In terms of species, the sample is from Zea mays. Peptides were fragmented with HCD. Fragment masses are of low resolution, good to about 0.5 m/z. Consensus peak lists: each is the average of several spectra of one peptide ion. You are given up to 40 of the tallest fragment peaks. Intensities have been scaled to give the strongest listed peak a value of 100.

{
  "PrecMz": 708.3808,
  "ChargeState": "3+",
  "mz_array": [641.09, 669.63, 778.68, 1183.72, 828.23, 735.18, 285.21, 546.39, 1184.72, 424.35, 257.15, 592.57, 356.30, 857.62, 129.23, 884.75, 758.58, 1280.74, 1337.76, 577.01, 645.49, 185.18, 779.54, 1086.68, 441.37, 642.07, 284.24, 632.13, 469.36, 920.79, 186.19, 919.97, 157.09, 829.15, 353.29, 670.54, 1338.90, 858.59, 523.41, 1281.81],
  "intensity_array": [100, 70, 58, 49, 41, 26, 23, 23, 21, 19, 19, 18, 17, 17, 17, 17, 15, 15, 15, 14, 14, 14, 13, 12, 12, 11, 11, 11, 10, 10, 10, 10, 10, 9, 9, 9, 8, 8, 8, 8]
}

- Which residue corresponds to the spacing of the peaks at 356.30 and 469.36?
  Delta = 113.06; match: leucine or isoleucine (L/I) (residue mass 113.08).

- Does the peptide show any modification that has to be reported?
  Nope.

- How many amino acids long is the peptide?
  Residue count: 22.

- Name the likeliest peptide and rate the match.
  VGQALVSMGPPGGDVLVGRGEK
Confidence: very high

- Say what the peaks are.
  a_2 or y_1-H2O at 129.23, b_2 at 157.09, a_3 at 257.15, b_3 at 285.21, b_4 at 356.30, a_5 at 441.37, b_5 at 469.36, y_5 at 546.39, y_12++ at 592.57, y_13-H2O++ at 632.13, y_13++ at 641.09, y_6 at 645.49, y_14++ at 669.63, y_15++ at 735.18, y_7 at 758.58, y_16++ at 778.68, y_17++ at 828.23, y_8 at 857.62, y_8 M+1 at 858.59, y_18++ at 884.75, y_19++ at 919.97, y_11 at 1086.68, y_12 at 1183.72, y_12 M+1 at 1184.72, y_13 at 1280.74, y_13 M+1 at 1281.81, y_14 at 1337.76, y_14 M+1 at 1338.90

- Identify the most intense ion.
  The ion y_13++ accounts for m/z 641.09: the last 13 residues (PPGGDVLVGRGEK), charge 2+.